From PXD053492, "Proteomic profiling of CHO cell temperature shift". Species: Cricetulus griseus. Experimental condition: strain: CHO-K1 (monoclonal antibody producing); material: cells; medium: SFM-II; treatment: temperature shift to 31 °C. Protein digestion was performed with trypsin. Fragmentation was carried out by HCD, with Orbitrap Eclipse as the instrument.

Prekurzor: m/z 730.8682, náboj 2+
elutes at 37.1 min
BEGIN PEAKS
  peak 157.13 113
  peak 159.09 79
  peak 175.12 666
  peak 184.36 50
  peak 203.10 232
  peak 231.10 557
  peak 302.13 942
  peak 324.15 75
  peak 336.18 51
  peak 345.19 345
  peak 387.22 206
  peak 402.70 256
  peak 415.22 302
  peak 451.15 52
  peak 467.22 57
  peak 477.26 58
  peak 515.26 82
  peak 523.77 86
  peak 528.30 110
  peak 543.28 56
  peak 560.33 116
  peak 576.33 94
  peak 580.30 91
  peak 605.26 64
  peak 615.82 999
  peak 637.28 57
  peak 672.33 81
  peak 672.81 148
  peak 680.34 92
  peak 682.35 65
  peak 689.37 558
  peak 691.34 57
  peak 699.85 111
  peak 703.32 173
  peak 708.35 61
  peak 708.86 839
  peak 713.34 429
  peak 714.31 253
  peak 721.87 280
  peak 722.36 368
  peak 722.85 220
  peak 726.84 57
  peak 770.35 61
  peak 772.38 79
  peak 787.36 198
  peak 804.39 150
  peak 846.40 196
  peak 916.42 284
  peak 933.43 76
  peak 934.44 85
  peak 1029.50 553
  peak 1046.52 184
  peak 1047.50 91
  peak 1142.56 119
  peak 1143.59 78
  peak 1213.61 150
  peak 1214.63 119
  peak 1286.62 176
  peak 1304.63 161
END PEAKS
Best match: TEAILEDEQTRR
Est. probability: 99%
Elemental formula: C59H101N19O24 | Theoretical neutral mass: 1459.7267 Da | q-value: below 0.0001 | Precursor neutral mass: 1459.722 Da
Peak labels:
615.82 y10(2+)
302.13 b3
175.12 y1
689.37 y5
231.10 b2
1029.50 y8-17
722.36 precursor-17(2+)
415.22 b4
916.42 y7-17
721.87 precursor-18(2+)
402.70 y6(2+)
203.10 a2
387.22 a4
787.36 y6-17
1046.52 y8
1286.62 b11
1213.61 y10-17
804.39 y6
560.33 y4
528.30 b5
680.34 y11(2+)
580.30 y9(2+)
523.77 y8(2+)
934.44 y7 iso1
672.33 y5-17
933.43 y7